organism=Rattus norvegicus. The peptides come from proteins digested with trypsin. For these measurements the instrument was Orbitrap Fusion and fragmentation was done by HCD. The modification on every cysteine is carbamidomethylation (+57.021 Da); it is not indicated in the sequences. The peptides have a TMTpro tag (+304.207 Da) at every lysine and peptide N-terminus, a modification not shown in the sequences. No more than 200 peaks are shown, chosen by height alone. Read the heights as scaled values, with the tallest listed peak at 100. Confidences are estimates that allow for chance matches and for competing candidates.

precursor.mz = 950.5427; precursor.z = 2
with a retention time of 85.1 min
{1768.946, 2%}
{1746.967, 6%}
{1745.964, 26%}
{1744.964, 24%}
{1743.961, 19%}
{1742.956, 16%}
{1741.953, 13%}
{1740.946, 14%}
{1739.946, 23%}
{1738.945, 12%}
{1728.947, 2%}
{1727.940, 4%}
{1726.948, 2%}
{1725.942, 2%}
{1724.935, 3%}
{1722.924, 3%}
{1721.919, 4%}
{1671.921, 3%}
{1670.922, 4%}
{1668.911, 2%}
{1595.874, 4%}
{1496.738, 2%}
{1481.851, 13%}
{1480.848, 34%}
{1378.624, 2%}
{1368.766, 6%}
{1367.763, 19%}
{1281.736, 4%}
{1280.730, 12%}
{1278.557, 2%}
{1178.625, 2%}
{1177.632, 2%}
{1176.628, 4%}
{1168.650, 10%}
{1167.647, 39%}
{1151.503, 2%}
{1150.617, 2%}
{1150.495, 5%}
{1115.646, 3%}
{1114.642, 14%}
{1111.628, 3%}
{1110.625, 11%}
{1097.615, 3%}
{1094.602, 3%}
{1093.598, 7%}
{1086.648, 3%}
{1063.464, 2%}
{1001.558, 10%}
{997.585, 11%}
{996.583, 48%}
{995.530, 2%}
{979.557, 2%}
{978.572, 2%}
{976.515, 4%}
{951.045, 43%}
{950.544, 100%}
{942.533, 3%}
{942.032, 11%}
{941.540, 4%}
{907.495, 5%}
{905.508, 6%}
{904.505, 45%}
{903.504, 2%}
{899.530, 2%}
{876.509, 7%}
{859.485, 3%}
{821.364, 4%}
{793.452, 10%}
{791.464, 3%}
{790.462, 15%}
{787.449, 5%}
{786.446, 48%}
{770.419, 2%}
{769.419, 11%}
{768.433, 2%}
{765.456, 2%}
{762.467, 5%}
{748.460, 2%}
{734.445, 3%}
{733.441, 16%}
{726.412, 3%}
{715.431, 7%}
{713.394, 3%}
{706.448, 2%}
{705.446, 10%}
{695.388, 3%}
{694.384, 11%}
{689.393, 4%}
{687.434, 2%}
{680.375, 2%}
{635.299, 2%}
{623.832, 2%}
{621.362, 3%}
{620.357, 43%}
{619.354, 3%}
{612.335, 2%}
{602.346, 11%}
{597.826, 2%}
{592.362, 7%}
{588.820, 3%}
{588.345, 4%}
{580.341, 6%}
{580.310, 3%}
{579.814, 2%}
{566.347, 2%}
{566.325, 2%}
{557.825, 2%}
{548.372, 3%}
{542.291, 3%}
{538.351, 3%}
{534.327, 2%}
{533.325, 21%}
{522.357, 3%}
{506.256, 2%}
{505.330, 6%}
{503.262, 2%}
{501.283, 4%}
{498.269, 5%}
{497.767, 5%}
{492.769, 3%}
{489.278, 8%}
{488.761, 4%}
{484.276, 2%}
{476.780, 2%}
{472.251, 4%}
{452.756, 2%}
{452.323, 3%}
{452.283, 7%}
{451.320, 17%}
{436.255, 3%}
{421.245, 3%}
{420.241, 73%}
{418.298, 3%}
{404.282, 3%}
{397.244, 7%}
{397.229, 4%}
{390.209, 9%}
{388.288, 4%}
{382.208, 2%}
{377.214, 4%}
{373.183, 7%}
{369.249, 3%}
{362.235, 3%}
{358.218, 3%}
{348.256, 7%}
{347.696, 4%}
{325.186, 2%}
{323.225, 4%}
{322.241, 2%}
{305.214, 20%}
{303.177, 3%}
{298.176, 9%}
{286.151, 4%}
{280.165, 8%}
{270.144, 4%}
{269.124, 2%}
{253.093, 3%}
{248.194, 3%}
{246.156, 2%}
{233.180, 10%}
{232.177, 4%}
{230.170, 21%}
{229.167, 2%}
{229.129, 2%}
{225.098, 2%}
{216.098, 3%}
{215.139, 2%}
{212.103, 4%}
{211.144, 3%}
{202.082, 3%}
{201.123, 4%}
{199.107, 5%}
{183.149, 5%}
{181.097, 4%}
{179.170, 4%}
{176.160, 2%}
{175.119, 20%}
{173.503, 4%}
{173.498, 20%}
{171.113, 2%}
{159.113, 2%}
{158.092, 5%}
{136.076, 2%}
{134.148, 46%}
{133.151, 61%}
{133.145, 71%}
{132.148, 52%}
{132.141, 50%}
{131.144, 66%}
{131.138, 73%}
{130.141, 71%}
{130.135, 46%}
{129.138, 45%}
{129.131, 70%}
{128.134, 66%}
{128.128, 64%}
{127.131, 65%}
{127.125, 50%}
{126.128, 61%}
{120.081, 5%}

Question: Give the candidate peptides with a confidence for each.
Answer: DLSIGNPIPTVVSGAR (99%)

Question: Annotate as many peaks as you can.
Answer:
precursor(2+) 950.544
b1 420.241
tag reporter 131.138
tag reporter 133.145
tag reporter 130.141
tag reporter 129.131
tag reporter 128.134
tag reporter 131.144
tag reporter 127.131
tag reporter 128.128
tag reporter 126.128
tag reporter 133.151
tag reporter 132.148
tag reporter 132.141
tag reporter 127.125
y8 786.446
y10 996.583
tag reporter 130.135
tag reporter 134.148
b6 904.505
tag reporter 129.138
precursor(2+) isotope 951.045
b3 620.357
y12 1167.647
y15 1480.848
b2 533.325
y1 175.119
whole tag 305.214
y14 1367.763
b4 733.441
b5 790.462
b8 1114.642
y15 isotope 1481.851
y13 1280.730
y10 isotope 997.585
y11 1110.625
precursor-17(2+) 942.032
b3-18 602.346
y8-17 769.419
y12 isotope 1168.650
a4 705.446
b7 1001.558
y4 390.209
internal-PTV 298.176
y5 489.278
internal-PTV-18 280.165
a6 876.509
a3 592.362
b4-18 715.431
y4-17 373.183
y11-17 1093.598
internal-PTVV 397.244
b6 isotope 905.508
a2 505.330
y14 isotope 1368.766
y8 isotope 787.449
internal-PI-28 183.149
a5 762.467
internal-PT 199.107
y1-17 158.092
y6 588.345
internal-PT-18 181.097
internal-LS 201.123
y13 isotope 1281.736
precursor-18(2+) 941.540
y5-17 472.251
y3-17 286.151
internal-NP 212.103
y7 689.393
precursor-17(2+) isotope 942.533
y3 303.177
b8 isotope 1115.646
b3 isotope 621.362
a8 1086.648
b1 isotope 421.245
b8-17 1097.615
y11-17 isotope 1094.602
b4 isotope 734.445
internal-SGA 216.098
b5 isotope 791.464
y11 isotope 1111.628
internal-PI 211.144
y12-17 1150.617
y9 899.530
y2 246.156
a4 isotope 706.448
b2 isotope 534.327
y10-17 979.557
internal-NPI 325.186
internal-PTVVS 484.276
internal-IG 171.113
y8-17 isotope 770.419
internal-GNP 269.124
y10-18 978.572
y2-17 229.129
internal-IGNP 382.208
y8-18 768.433

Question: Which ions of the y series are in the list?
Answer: y1, y2, y3, y4, y5, y6, y7, y8, y9, y10, y11, y12, y13, y14 and y15.

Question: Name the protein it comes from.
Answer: SR-related CTD-associated factor 4 (Scaf4, A0A8L2QMU1), residues 849 to 864.